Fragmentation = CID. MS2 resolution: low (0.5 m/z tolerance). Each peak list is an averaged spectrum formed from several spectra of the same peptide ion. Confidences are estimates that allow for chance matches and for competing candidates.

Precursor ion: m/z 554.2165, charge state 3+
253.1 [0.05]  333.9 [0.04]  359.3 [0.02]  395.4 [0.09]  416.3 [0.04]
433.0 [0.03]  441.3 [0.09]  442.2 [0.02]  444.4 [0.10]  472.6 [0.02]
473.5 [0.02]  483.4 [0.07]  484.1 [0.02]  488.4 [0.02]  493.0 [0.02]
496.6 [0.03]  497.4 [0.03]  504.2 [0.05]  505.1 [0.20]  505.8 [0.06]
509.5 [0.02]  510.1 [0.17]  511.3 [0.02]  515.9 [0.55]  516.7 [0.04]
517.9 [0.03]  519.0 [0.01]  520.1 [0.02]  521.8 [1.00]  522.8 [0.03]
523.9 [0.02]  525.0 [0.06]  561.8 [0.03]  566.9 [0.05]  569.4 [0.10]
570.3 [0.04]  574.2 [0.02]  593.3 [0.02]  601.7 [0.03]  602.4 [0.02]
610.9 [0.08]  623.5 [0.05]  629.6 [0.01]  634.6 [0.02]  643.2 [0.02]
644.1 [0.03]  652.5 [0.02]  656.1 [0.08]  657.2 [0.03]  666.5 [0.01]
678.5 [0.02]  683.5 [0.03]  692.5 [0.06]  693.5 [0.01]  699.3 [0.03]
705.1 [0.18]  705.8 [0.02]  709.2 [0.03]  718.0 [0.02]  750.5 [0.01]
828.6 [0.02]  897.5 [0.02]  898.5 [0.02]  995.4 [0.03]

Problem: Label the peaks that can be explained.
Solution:
- y3 +YMK, 441.3
- y5 +EE, 699.3
- y7 +S(+79.97)E, 995.4
- y8^2 +H, 566.9
- y9^2 +I, 623.5
- y10^2 +Y, 705.1
- y11^3 +H, 515.9
- b2 +DH, 253.1
- b3 +Y, 416.3
- b9^2, 610.9
- b10^2 +Y, 692.5
- y7-H3PO4, 897.5
- y10-H3PO4^2, 656.1
- y11-H2O^3, 510.1
- b7-H3PO4^2, 433.0
- b9-H3PO4^2, 561.8
- b11-H3PO4^2, 709.2
- precursor-H3PO4^3, 521.8
- y3 13C, 442.2
- y7-H3PO4 13C, 898.5

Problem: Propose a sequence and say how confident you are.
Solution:
1. DHYIHS(+79.97)EEEYMK 99%

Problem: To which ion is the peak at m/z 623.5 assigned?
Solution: Ion y9^2 is the peak at m/z 623.5: the last 9 residues (IHSEEEYMK), charge 2+.

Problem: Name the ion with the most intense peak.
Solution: m/z: 521.8 | Ion: precursor-H3PO4^3 | Description: the whole peptide after loss of phosphoric acid

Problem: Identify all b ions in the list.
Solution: b2, b3, b9 and b10.

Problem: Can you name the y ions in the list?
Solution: y3, y5, y7, y8, y9, y10 and y11.